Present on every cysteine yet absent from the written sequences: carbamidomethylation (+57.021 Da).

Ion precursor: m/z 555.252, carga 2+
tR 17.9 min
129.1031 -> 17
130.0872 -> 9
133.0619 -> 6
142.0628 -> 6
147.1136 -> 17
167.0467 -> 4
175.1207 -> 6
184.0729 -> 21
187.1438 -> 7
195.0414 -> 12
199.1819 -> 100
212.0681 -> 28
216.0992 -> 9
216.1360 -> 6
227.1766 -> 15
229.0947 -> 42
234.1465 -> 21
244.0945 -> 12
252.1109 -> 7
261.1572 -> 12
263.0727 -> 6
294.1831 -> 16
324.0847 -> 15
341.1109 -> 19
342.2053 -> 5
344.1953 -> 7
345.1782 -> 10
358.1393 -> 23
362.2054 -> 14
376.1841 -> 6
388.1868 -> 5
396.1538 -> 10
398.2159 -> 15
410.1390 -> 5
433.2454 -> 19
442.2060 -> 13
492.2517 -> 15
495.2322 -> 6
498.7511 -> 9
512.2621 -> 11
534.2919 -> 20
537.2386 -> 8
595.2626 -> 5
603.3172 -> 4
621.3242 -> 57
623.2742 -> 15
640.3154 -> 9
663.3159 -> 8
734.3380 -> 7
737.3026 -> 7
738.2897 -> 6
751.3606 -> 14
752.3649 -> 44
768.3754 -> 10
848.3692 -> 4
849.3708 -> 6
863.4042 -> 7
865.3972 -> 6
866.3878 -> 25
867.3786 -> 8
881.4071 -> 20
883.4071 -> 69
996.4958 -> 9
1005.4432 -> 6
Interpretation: NNEMSTAQSK
Est. probability: 99%
Modified residues: none | Share of listed intensity explained: 41% | Backbone bonds with an ion: 8 of 9 | Observed mass: 1108.489 Da
Fragment assignments: 129.1031 is y1-H2O+; 130.0872 is y1-NH3+; 147.1136 is y1+; 212.0681 is b2-NH3+; 216.1360 is y2-H2O+; 229.0947 is b2+; 234.1465 is y2+; 341.1109 is b3-NH3+; 344.1953 is y3-H2O+; 345.1782 is y3-NH3+; 358.1393 is b3+; 362.2054 is y3+; 388.1868 is internal STAQ; 433.2454 is y4+; 534.2919 is y5+; 603.3172 is y6-H2O+; 621.3242 is y6+; 752.3649 is y7+; 863.4042 is y8-H2O+; 881.4071 is y8+
Probably co-isolated: LIDQQNHNK (2+, m/z 555.29): 227.1766 is b2+; 261.1572 is y2+; 342.2053 is b3+; 398.2159 is y3+; 512.2621 is y4+; 768.3754 is y6+; 883.4071 is y7+; 996.4958 is y8+

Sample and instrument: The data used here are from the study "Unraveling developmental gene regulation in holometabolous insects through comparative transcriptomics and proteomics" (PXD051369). Sample species: Bombyx mori. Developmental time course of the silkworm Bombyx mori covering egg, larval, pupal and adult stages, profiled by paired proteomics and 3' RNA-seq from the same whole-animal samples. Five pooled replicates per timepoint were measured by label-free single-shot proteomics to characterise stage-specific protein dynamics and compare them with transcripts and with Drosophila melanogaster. Conditions of this sample: material: whole animal; time: egg, freshly laid (white); stage: egg. Digest: trypsin. Acquired on Orbitrap Exploris 480 with HCD.